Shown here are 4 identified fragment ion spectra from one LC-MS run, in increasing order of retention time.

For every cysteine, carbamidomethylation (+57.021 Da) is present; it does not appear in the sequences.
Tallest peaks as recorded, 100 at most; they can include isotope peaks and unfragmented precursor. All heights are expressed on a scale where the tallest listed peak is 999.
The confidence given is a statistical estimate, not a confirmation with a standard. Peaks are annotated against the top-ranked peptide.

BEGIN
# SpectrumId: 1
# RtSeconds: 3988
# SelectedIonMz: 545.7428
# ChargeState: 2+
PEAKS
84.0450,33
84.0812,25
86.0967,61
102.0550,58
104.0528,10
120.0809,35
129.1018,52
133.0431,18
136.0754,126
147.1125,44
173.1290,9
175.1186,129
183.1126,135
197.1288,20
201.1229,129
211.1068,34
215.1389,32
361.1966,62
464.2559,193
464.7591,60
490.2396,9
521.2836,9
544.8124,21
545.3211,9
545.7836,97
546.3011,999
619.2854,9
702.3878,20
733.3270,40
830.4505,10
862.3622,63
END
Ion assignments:
y1 175.1186
y2 361.1966
y3 490.2396
y4 619.2854
y5 733.3270
y6 862.3622
b2-H2O 211.1068
a1 102.0550
a2 201.1229
imm. E-H2O 84.0450
Likeliest peptide: EVENEEWR - near certain
Elemental formula: C46H67N13O18 | Intensity explained: 22%

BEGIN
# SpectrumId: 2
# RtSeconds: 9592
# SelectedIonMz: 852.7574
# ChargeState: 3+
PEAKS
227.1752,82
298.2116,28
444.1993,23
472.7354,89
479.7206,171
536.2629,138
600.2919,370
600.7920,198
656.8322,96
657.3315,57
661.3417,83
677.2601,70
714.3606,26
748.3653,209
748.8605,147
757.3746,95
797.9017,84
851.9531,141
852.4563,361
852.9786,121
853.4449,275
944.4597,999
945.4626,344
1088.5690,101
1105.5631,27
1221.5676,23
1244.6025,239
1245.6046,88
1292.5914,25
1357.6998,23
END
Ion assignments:
y6 661.3417
y9 944.4597
y9 2+ 472.7354
y13 1244.6025
y14 1357.6998
b6 677.2601
b8 2+ 444.1993
b9 2+ 479.7206
b10 2+ 536.2629
b11 2+ 600.2919
b12 2+ 656.8322
b15 2+ 757.3746
b15-H2O 2+ 748.3653
b16-H2O 2+ 797.9017
internal LAL 298.2116
b11 2+ M+1 600.7920
b12 2+ M+1 657.3315
b15-H2O 2+ M+1 748.8605
y9 M+1 945.4626
y13 M+1 1245.6046
Likeliest peptide: HDASEHPLALQLGGSVPADLAACAR - very likely
Elemental formula: C108H174N34O36S | Intensity explained: 75%

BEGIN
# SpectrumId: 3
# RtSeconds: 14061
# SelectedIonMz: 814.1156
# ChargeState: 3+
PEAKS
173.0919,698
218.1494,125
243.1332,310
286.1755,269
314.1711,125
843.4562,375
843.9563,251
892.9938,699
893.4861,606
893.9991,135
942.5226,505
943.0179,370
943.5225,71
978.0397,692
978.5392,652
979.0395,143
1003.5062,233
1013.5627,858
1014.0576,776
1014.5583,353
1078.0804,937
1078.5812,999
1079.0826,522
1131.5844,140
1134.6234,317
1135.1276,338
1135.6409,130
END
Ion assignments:
y2 218.1494
y10 1003.5062
y17 2+ 843.4562
y18 2+ 892.9938
y19 2+ 942.5226
y20 2+ 978.0397
y21 2+ 1013.5627
y22 2+ 1078.0804
y23 2+ 1134.6234
b2 173.0919
b3 286.1755
internal IE 243.1332
internal AIE 314.1711
y17 2+ M+1 843.9563
y19 2+ M+1 943.0179
y19 2+ M+2 943.5225
y20 2+ M+1 978.5392
y20 2+ M+2 979.0395
y21 2+ M+1 1014.0576
y21 2+ M+2 1014.5583
y22 2+ M+1 1078.5812
y22 2+ M+2 1079.0826
y23 2+ M+1 1135.1276
Likeliest peptide: TAIEAAVVALEAAVKGDDKAAIDAK - very likely
Elemental formula: C106H182N28O37 | Intensity explained: 91%

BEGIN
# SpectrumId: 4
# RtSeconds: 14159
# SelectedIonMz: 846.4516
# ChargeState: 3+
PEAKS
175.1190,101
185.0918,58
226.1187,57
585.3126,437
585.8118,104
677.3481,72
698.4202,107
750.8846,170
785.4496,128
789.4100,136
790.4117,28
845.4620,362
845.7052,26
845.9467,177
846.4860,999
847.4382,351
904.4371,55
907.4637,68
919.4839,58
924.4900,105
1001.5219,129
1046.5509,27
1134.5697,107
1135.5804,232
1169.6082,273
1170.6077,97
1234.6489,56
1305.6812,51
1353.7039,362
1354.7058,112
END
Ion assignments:
y1 175.1190
y6 698.4202
y7 785.4496
y9 1001.5219
y11 1169.6082
y11 2+ 585.3126
y13 1353.7039
y13 2+ 677.3481
y14 2+ 750.8846
b9 924.4900
y17-NH3 2+ 919.4839
b9-NH3 907.4637
internal PS 185.0918
y11 2+ M+1 585.8118
y11 M+1 1170.6077
y13 M+1 1354.7058
Likeliest peptide: NAGQQALQLLFPSPASESPVDLVR - very likely
Elemental formula: C112H181N31O36 | Intensity explained: 47%

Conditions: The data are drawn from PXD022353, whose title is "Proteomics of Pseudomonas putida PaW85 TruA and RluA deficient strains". The sample under study is from Pseudomonas putida KT2440. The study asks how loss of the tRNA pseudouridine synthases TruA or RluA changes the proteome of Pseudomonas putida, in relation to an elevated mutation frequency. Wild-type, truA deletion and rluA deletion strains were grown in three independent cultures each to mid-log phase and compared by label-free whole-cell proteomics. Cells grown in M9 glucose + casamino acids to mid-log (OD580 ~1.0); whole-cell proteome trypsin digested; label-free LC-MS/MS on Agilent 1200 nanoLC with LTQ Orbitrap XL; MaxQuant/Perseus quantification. enzyme=trypsin. MS/MS acquired on LTQ Orbitrap XL.